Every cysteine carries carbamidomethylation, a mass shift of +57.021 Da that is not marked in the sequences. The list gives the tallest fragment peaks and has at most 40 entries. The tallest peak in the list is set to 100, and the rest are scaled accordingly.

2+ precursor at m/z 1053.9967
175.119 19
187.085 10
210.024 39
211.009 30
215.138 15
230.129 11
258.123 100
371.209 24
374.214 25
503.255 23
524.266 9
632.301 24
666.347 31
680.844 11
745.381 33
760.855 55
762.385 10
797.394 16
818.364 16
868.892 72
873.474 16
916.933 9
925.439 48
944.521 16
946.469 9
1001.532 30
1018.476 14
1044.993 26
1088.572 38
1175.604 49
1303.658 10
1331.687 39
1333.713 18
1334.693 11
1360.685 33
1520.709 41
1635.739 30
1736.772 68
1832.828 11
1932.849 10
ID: AWITDCGQSSGAKLEEAQR
Conf.: 99%
Calculated monoisotopic mass: 2105.9800 Da
Explained intensity: 80%
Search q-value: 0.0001
Precursor neutral mass: 2105.979 Da
Stretches of unproven order: A17-Q18
Ion assignments: 258.123 b2; 868.892 y16(2+); 1736.772 y16; 760.855 y14(2+); 1175.604 y11; 925.439 y17(2+); 1520.709 y14; 1088.572 y10; 745.381 y6; 1360.685 y13; 1001.532 y9; 1635.739 y15; 1044.993 p-H2O(2+); 374.214 y3; 371.209 b3; 632.301 y5; 503.255 y4; 175.119 y1; 818.364 y15(2+); 873.474 y7; 944.521 y8; 215.138 internal IT; 1018.476 y18(2+); 230.129 a2; 680.844 y13(2+); 1832.828 y17-NH3; 1303.658 y12; 1932.849 b18; 916.933 y17-NH3(2+)

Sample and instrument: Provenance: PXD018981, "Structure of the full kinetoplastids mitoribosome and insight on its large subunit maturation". Species listed for the study: Leishmania tarentolae and Trypanosoma cruzi cruzi. Enzymatic digestion was performed using trypsin. Analysis was carried out on Q Exactive.